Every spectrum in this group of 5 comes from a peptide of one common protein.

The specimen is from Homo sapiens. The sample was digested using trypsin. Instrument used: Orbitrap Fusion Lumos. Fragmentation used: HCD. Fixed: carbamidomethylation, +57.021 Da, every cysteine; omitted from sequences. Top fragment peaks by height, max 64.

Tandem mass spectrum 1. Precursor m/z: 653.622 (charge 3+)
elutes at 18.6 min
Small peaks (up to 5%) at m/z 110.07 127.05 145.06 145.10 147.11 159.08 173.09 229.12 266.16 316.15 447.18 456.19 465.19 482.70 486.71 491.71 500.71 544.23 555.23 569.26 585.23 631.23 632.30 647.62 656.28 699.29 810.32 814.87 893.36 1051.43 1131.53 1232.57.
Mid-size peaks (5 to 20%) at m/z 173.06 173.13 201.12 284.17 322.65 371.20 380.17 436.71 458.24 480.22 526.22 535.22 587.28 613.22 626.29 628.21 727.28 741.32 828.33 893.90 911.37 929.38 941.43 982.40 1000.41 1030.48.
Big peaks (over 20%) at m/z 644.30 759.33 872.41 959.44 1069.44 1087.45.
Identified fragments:
147.11 → y1 +K
284.17 → y2 +H
371.20 → y3 +S
458.24 → y4 +S
587.28 → y5 +E
644.30 → y6 +G
322.65 → y6(2+)
759.33 → y7 +D
380.17 → y7(2+)
872.41 → y8 +L
436.71 → y8(2+)
959.44 → y9 +S
480.22 → y9(2+)
1030.48 → y10 +A
1131.53 → y11 +T
1232.57 → y12 +T
814.87 → y15(2+) +CHV
893.90 → y17(2+) +GT
173.06 → b2 +GD
628.21 → b6
727.28 → b7 +V
828.33 → b8 +T
929.38 → b9 +T
465.19 → b9(2+)
1000.41 → b10 +A
500.71 → b10(2+)
1087.45 → b11 +S
544.23 → b11(2+)
266.16 → y2-H2O
569.26 → y5-H2O
626.29 → y6-H2O
741.32 → y7-H2O
941.43 → y9-H2O
810.32 → b8-H2O
911.37 → b9-H2O
456.19 → b9-H2O(2+)
982.40 → b10-H2O
491.71 → b10-H2O(2+)
1069.44 → b11-H2O
535.22 → b11-H2O(2+)
145.06 → a2
699.29 → a7
647.62 → precursor-H2O(3+)
145.10 → TA-CO internal
159.08 → GT internal
173.09 → TA internal
173.13 → VT-CO internal
201.12 → VT internal
229.12 → LD internal
316.15 → SLD internal
110.07 → imm. H
Call: GDGTCHVTTASLDGESSHK (near certain)

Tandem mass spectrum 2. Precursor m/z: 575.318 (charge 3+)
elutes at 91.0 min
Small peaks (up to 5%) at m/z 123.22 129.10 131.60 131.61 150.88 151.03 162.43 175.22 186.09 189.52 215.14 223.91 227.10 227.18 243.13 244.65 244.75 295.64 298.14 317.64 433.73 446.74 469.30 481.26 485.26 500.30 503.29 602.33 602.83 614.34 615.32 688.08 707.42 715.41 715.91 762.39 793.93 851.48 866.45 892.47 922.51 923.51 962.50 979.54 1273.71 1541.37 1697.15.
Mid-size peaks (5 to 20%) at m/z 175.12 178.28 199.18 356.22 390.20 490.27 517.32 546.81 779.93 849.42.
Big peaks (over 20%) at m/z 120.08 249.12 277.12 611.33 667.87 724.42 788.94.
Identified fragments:
175.12 → y1 +R
517.32 → y4 +SVR
866.45 → y7 +SFD
433.73 → y7(2+)
979.54 → y8 +L
490.27 → y8(2+)
546.81 → y9(2+) +I
611.33 → y10(2+) +E
667.87 → y11(2+) +L
724.42 → y12(2+) +L
788.94 → y13(2+) +E
277.12 → b2 +FE
390.20 → b3 +L
503.29 → b4 +L
614.34 → y5-H2O
615.32 → y5-NH3
762.39 → y6-NH3
849.42 → y7-NH3
962.50 → y8-NH3
481.26 → y8-H2O(2+)
602.33 → y10-H2O(2+)
715.41 → y12-H2O(2+)
715.91 → y12-NH3(2+)
779.93 → y13-H2O(2+)
249.12 → a2
199.18 → LL-CO internal
215.14 → EL-CO internal
227.18 → LL internal
243.13 → EL internal
356.22 → ELL internal
469.30 → LLEI internal
485.26 → ELLE internal
120.08 → imm. F
602.83 → y10-H2O(2+) iso1
Call: FELLEILSFDSVRR (near certain)

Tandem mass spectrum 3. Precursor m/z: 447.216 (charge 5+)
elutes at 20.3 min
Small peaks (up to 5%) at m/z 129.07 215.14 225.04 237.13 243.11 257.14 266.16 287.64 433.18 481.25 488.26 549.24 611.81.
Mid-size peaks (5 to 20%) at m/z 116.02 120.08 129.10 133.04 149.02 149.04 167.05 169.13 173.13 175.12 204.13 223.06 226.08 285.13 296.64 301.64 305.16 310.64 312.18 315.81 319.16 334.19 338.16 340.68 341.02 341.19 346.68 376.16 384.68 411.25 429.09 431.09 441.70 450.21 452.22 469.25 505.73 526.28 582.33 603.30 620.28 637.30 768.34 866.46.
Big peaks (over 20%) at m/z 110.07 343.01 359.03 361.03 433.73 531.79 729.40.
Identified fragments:
204.13 → y2 +GK
341.19 → y3 +H
469.25 → y4 +Q
582.33 → y5 +I
729.40 → y6 +F
866.46 → y7 +H
433.73 → y7(2+)
531.79 → y9(2+) +PV
611.81 → y10(2+) +C
266.16 → b2 +HK
452.22 → b4 +AD
637.30 → b6 +NA
319.16 → b6(2+)
768.34 → b7 +M
384.68 → b7(2+)
441.70 → b8(2+) +N
505.73 → b9(2+) +Q
129.10 → y1-H2O
603.30 → y10-NH3(2+)
549.24 → b5-NH3
620.28 → b6-NH3
310.64 → b6-NH3(2+)
376.16 → b7-NH3(2+)
433.18 → b8-NH3(2+)
237.13 → VH internal
243.11 → NQ internal
257.14 → HF-CO internal
285.13 → HF internal
334.19 → PVH internal
481.25 → PVHF internal
526.28 → HFIQ internal
110.07 → imm. H
120.08 → imm. F
133.04 → imm. C(cam)
Call: HKADNAMNQCPVHFIQHGK (near certain)

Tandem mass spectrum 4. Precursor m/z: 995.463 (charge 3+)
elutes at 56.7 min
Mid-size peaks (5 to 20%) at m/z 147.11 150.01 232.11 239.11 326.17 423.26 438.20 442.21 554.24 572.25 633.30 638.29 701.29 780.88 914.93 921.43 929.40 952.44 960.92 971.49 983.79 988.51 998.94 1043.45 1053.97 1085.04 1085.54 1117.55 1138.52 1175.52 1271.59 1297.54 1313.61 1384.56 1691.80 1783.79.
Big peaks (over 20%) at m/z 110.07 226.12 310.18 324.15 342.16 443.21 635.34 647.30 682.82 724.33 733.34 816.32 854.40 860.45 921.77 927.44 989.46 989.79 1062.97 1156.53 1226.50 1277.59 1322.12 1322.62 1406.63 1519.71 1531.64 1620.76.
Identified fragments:
147.11 → y1 +K
310.18 → y2 +Y
423.26 → y3 +L
635.34 → y5 +PD
860.45 → y7 +PQ
988.51 → y8 +Q
1117.55 → y9 +E
1277.59 → y10 +C
1406.63 → y11 +E
1519.71 → y12 +I
1620.76 → y13 +T
1691.80 → y14 +A
914.93 → y15(2+) +H
1085.04 → y19(2+)
1271.59 → y22(2+) +EED
1322.12 → y23(2+) +T
927.44 → y24(3+) +H
342.16 → b3 +GFH
443.21 → b4 +T
572.25 → b5 +E
701.29 → b6 +E
816.32 → b7 +D
929.40 → b8 +I
1043.45 → b10 +GG
1156.53 → b11 +L
647.30 → b12(2+) +H
682.82 → b13(2+) +A
733.34 → b14(2+) +T
854.40 → b16(2+) +IE
998.94 → b18(2+) +CE
1062.97 → b19(2+) +Q
1175.52 → b21(2+) +PQ
1313.61 → y23-NH3(2+)
324.15 → b3-H2O
554.24 → b5-H2O
1138.52 → b11-H2O
638.29 → b12-H2O(2+)
724.33 → b14-H2O(2+)
780.88 → b15-H2O(2+)
1053.97 → b19-H2O(2+)
989.46 → precursor-H2O(3+)
989.79 → precursor-NH3(3+)
226.12 → QP internal
239.11 → HT internal
326.17 → PDL internal
438.20 → PQPD internal
110.07 → imm. H
1085.54 → y19(2+) iso1
1322.62 → y23(2+) iso1
Call: GFHTEEDIGGLHATIECEQPQPDLYK (near certain)

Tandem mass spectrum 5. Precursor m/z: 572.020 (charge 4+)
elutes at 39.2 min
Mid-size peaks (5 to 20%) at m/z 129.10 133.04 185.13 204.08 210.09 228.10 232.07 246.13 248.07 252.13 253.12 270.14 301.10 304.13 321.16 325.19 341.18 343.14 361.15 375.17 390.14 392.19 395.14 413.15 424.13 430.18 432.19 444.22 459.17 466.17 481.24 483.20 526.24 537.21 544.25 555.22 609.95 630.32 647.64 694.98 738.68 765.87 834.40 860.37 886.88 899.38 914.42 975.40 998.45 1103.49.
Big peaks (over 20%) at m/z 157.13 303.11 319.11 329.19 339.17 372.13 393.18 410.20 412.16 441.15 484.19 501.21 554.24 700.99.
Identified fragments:
329.19 → y3 +GPR
444.22 → y4 +D
630.32 → y6 +SV
860.37 → y8 +DD
975.40 → y9 +D
1103.49 → y10 +K
765.87 → y14(2+)
834.40 → y15(2+) +H
914.42 → y16(2+) +C
609.95 → y16(3+)
647.64 → y17(3+) +L
700.99 → y18(3+) +C
738.68 → y19(3+) +L
185.13 → b2 +AL
998.45 → b18-H2O(2+)
157.13 → a2
133.04 → imm. C(cam)
Call: ALCLCHTVQVKDDDSVDGPR (near certain)

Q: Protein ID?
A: Phospholipid-transporting ATPase IH (ATP11A, P98196).

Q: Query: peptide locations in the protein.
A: HKADNAMNQCPVHFIQHGK (119-137), GDGTCHVTTASLDGESSHK (172-190), GFHTEEDIGGLHATIECEQPQPDLYK (200-225), ALCLCHTVQVKDDDSVDGPR (474-493), FELLEILSFDSVRR (545-558).

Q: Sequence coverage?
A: Residue count: 98 covered of 1134 total (9%).